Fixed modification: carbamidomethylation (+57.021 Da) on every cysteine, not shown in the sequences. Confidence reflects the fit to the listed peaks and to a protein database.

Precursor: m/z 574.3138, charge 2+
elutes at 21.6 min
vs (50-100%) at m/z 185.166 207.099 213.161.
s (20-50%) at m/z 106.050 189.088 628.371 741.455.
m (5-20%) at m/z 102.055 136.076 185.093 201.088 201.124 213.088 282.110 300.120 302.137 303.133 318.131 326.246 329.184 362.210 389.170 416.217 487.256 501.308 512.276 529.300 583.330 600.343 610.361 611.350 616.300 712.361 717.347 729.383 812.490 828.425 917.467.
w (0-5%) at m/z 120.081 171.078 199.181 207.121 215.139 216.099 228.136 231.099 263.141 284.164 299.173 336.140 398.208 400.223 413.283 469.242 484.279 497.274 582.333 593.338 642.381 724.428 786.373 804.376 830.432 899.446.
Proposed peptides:
1. VILSTNIAETS (prob. 99%)
Chemical formula: C49H86N12O19 | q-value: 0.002 | Observed mass: 1146.613 Da | Termini: one end was not made by the enzyme | Order taken from the database: V1-I2, T5-N6
Ions assigned: {"a_2": 185.17, "y_2": 207.10, "b_2": 213.16, "b_6": 628.37, "y_2-H2O": 189.09, "b_7": 741.46, "y_1": 106.05, "LSTN internal": 416.22, "AE internal": 201.09, "y_4-H2O": 389.17, "y_9-H2O": 917.47, "b_3": 326.25, "b_6-H2O": 610.36, "y_6-H2O": 616.30, "STN internal": 303.13, "imm(E)": 102.06, "b_8": 812.49, "y_3-H2O": 318.13, "y_7-H2O": 717.35, "b_6-NH3": 611.35, "TNI internal": 329.18, "AET internal": 302.14, "LS internal": 201.12, "ET-H2O internal": 213.09, "ET internal": 231.10, "y_3": 336.14, "NIA internal": 299.17, "b_7-NH3": 724.43, "TN internal": 216.10, "NI internal": 228.14, "b_4": 413.28, "y_8-H2O": 804.38, "TNIA internal": 400.22}

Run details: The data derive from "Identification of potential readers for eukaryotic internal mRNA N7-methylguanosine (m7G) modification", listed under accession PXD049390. Organism(s): Homo sapiens. The study looks for proteins that preferentially bind internal N7-methylguanosine (m7G) in mRNA. Biotinylated in vitro transcribed RNA probes carrying unmodified G or m7G were incubated with HepG2 cell lysate, and the streptavidin pull-downs were analysed by gel-fractionated protein mass spectrometry, one sample per probe split into 10 gel bands. Sample details: strain: HepG2; material: cell lysate; extract: biotinylated RNA probe streptavidin pull-down; fraction: gel band 02. Protein cleavage by trypsin. The instrument in this experiment was Orbitrap Fusion Lumos.